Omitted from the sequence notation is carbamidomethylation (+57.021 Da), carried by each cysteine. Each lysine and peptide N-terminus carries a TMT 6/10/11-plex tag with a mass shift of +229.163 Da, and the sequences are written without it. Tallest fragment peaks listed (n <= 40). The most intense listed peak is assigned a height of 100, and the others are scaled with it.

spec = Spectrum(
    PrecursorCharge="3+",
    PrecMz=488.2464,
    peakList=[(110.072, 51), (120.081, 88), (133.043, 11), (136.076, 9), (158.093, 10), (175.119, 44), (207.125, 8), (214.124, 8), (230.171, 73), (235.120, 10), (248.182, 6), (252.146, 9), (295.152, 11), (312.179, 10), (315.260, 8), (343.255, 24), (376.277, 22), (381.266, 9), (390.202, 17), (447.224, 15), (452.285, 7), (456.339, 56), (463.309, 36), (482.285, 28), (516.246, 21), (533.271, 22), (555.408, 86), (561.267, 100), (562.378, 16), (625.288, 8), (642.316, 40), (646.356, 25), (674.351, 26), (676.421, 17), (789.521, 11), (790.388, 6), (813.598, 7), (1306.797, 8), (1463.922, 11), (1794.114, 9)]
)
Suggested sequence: CGNLFCGLHR
Probability: 99%
Competing matches: none
Chemical formula: C59[13C]4H100N19[15N]O16S2 | Taxon: Homo sapiens | Order not fixed by the main ion series: G7-L8
Assigned peaks:
175.119  y1
312.179  y2
482.285  y4
642.316  y5
390.202  b1
447.224  b2
561.267  b3
674.351  b4
158.093  y1-NH3
295.152  y2-NH3
625.288  y5-NH3
533.271  a3
646.356  a4
110.072  Imm-H
120.081  Imm-F
133.043  Imm-C(cam)
230.171  intact tag

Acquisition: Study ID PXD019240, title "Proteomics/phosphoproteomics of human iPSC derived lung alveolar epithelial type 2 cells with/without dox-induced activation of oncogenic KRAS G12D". Origin (species): Homo sapiens. Conditions of this sample: strain: iPSC line with NKX2-1 GFP and SFTPC tdTomato reporters; material: iPSC-derived alveolar epithelial type 2 cells; genotype: doxycycline-inducible KRAS G12D in AAVS1; extract: whole proteome; tmt mix: doxycycline vs vehicle. Proteins were subjected to digestion with trypsin. Instrument of acquisition: Q Exactive HF-X. Peaks come from MaxQuant's processed lists, in which most multiply charged fragments are given as 1+.